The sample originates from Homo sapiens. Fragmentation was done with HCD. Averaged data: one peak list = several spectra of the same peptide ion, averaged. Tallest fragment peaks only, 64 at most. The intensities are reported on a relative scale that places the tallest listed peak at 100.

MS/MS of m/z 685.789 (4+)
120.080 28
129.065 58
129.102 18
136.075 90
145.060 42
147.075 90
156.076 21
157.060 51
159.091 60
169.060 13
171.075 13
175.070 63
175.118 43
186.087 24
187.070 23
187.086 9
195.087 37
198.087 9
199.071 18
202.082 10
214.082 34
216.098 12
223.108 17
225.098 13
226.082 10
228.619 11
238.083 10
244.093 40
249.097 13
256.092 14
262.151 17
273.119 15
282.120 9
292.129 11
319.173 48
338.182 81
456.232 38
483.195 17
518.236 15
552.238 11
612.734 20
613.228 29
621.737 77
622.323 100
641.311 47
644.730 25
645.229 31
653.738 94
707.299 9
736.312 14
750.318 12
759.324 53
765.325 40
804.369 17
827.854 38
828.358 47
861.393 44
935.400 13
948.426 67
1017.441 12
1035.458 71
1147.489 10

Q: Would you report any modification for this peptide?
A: No, none.

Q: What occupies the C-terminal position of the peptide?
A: R (arginine).

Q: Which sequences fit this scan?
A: {"SSSGQSSSYSQHGSGSGHSSGYGQHGSR": 0.99}

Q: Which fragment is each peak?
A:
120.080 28 unassigned
129.065 58 unassigned
129.102 18 unassigned
136.075 90 immonium Y
145.060 42 internal-SG
147.075 90 a2
156.076 21 unassigned
157.060 51 b2-18
159.091 60 unassigned
169.060 13 unassigned
171.075 13 unassigned
175.070 63 b2
175.118 43 y1
186.087 24 internal-GQ
187.070 23 unassigned
187.086 9 unassigned
195.087 37 internal-HG
198.087 9 internal-QS-18
199.071 18 unassigned
202.082 10 internal-GSG
214.082 34 unassigned
216.098 12 internal-QS
223.108 17 unassigned
225.098 13 internal-HS
226.082 10 unassigned
228.619 11 y4(2+)
238.083 10 unassigned
244.093 40 b3-18
249.097 13 unassigned
256.092 14 unassigned
262.151 17 y2
273.119 15 internal-SGQ
282.120 9 internal-HGS
292.129 11 unassigned
319.173 48 y3
338.182 81 unassigned
456.232 38 y4
483.195 17 unassigned
518.236 15 y10(2+)
552.238 11 y17(3+)
612.734 20 unassigned
613.228 29 unassigned
621.737 77 unassigned
622.323 100 unassigned
641.311 47 y6
644.730 25 unassigned
645.229 31 unassigned
653.738 94 unassigned
707.299 9 y21(3+)
736.312 14 y22(3+)
750.318 12 y16-18(2+)
759.324 53 y16(2+)
765.325 40 y23(3+)
804.369 17 y7
827.854 38 y17(2+)
828.358 47 y17(2+) M+1
861.393 44 y8
935.400 13 y19(2+)
948.426 67 y9
1017.441 12 y10-18
1035.458 71 y10
1147.489 10 y23(2+)

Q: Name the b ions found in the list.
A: b2.

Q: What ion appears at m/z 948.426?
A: You are looking at y9 at m/z 948.426, which corresponds to the last 9 residues (SGYGQHGSR), charge 1+.